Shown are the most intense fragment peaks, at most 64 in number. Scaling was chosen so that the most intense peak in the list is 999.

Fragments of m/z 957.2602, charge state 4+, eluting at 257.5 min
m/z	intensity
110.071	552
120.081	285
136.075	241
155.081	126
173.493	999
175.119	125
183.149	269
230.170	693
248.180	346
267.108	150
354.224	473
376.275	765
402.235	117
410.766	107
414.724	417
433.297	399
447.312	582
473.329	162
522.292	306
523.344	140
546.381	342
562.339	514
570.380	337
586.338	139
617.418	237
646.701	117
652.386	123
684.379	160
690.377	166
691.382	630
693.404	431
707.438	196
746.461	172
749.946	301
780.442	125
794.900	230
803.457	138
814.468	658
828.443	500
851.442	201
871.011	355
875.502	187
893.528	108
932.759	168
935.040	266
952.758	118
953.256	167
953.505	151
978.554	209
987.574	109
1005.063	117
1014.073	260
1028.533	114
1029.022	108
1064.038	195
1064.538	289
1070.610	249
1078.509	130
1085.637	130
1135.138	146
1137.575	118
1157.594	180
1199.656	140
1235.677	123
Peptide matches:
  (+229.16)-K(+100.02)QLEAEK(+229.16)LELQSALEEAEASLEHEEGK(+229.16) | about even, 45%
Measured neutral mass: 3825.012 Da
Peak identities: y(1) at 376.275; intact tag at 230.170; b(9)^2 at 814.468; y(4) at 691.382; immonium H at 110.071; y(3) at 562.339; y(5) at 828.443; b(7)^2 at 693.404; y(5)^2 at 414.724; y(2) at 433.297; b(10)^2 at 871.011; b(8)^2 at 749.946; b(11)^2 at 935.040; b(13)^2 at 1014.073; b(14)^2 at 1070.610; b(12)^2 at 978.554; y(8) at 1157.594; int EH at 267.108; b(15)^2 at 1135.138; b(16)^2 at 1199.656; b(2) at 586.338; precursor-H2O^4 at 952.758; b(13)-H2O^2 at 1005.063

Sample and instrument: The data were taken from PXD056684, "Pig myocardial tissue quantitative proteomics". This one is from Sus scrofa domesticus. Sample conditions: strain: Large White; material: myocardial tissue. Protein digestion was performed with trypsin. Mass spectrometer: Orbitrap Fusion. Fragmentation method: HCD.